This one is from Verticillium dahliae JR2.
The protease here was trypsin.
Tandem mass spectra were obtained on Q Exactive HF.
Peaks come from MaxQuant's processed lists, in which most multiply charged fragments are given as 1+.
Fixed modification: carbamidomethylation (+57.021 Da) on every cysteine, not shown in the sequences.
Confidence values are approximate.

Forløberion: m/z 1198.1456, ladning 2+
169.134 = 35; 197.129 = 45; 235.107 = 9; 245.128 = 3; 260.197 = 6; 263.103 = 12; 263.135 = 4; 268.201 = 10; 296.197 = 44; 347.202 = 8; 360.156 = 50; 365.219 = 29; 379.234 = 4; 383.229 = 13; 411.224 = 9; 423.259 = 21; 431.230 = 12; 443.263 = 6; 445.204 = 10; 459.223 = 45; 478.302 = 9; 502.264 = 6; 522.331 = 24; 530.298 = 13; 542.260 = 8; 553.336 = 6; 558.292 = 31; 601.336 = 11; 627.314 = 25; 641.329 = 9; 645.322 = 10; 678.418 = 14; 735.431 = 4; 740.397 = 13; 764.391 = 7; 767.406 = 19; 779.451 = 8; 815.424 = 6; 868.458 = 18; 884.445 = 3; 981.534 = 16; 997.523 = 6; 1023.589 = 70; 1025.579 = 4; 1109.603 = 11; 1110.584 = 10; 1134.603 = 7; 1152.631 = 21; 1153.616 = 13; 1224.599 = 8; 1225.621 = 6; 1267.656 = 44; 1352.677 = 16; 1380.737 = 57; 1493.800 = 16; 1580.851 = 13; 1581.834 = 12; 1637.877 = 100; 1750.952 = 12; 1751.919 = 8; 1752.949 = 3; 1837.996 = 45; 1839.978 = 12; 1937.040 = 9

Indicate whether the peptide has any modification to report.
No modifications to list.

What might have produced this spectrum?
DFPVVSIGSLLDEPFTGVVYLK [99%]

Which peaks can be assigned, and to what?
1637.877 y15; 1023.589 y9; 1380.737 y12; 360.156 b3; 1837.996 y17; 459.223 b4; 197.129 PV internal; 296.197 PVV internal; 1267.656 y11; 169.134 PV-CO internal; 558.292 b5; 627.314 b6-H2O; 522.331 y4; 423.259 y3; 1152.631 y10; 678.418 y6; 383.229 PVVS internal; 740.397 b7-H2O; 530.298 a5; 1580.851 y14; 1750.952 y16; 263.103 b2; 431.230 a4; 601.336 PFTGVV internal; 645.322 b6; 1937.040 y18; 235.107 a2; 502.264 PFTGV internal; 443.263 FPVV internal; 260.197 y2; 553.336 PVVSIG internal; 997.523 b10-H2O; 815.424 b8; 884.445 b9-H2O; 245.128 FP internal

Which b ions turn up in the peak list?
b2, b3, b4, b5, b6 and b8.